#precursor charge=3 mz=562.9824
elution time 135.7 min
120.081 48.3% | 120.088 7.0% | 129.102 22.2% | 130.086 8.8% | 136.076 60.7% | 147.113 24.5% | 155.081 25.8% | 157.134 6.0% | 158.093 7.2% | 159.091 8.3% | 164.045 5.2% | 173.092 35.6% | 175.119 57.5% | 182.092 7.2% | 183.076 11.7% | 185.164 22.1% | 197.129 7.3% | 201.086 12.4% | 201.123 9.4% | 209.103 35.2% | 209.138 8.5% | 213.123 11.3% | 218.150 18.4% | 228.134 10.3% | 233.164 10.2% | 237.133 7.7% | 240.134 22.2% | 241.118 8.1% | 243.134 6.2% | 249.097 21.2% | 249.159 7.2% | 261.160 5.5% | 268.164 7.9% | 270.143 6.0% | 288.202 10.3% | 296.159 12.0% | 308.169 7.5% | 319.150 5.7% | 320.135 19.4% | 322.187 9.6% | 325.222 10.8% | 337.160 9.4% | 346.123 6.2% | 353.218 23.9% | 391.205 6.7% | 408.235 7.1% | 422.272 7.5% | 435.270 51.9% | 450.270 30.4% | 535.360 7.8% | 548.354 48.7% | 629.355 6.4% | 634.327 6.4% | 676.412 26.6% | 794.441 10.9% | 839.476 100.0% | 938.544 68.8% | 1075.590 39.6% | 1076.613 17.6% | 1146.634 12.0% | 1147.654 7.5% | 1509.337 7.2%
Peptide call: EALVQAHVYQLFLR (near certain)
Elemental formula: C79H123N21O20; Mass error: +0.0 ppm; Source protein: Spectrin beta chain (Sptbn4, Q8VIE5); Position in protein: 1189-1202; Protein's organism: Mus musculus; Observed mass: 1685.925 Da
Fragment ions: 175.119 -> y1 +R, 288.202 -> y2 +L, 435.270 -> y3 +F, 548.354 -> y4 +L, 676.412 -> y5 +Q, 839.476 -> y6 +Y, 938.544 -> y7 +V, 1146.634 -> y9 +AH, 201.086 -> b2 +EA, 158.093 -> y1-NH3, 183.076 -> b2-H2O, 296.159 -> b3-H2O, 173.092 -> a2, 209.103 -> int. AH, 209.138 -> int. HV-CO, 228.134 -> int. VQ, 233.164 -> int. LF-CO, 237.133 -> int. HV, 261.160 -> int. LF, 308.169 -> int. AHV, 337.160 -> int. QAH, 120.081 -> immonium F, 136.076 -> immonium Y

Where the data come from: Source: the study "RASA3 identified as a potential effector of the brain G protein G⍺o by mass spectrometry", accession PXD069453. Biological source: Mus musculus. The sample: material: whole brain lysate immunoprecipitate; treatment: control IgG IP; extract: gel plug in-gel tryptic digest. The proteins had been digested by trypsin. Instrument = Q Exactive Plus.